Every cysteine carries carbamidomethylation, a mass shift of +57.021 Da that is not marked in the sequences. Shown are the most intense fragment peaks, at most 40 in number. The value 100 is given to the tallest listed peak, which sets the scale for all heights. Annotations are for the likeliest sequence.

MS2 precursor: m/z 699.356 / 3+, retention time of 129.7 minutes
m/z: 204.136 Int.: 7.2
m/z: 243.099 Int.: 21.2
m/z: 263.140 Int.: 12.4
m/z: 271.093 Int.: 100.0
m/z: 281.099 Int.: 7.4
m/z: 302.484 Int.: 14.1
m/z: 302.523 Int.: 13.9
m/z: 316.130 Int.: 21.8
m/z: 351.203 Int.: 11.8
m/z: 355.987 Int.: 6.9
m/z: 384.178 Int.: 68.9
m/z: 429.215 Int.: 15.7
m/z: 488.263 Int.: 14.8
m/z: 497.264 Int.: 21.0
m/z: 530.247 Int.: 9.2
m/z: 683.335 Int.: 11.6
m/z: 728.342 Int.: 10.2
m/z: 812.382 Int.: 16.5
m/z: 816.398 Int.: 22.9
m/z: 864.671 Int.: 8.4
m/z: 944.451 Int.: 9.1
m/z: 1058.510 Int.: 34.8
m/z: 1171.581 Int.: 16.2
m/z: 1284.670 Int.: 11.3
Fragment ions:
mz,ion
204.136,y2
351.203,y3
488.263,y4
816.398,y7
944.451,y8
1058.510,y9
1171.581,y10
1284.670,y11
271.093,b2
384.178,b3
497.264,b4
683.335,b5
812.382,b6
728.342,y6-NH3
243.099,a2
316.130,internal WE
429.215,internal IWE
Best hit: (+26.02)-EDLIWELLNQAQEHFGK [fairly confident, 90%]
Modified residues: an acetaldehyde adduct on the N-terminus
Monoisotopic mass: 2095.0375 Da
Protein match: Serotransferrin (TF, P02787)
Location: 279-295

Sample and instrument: The biological source of the sample is Homo sapiens. For digestion, trypsin was used. Fragmentation: HCD.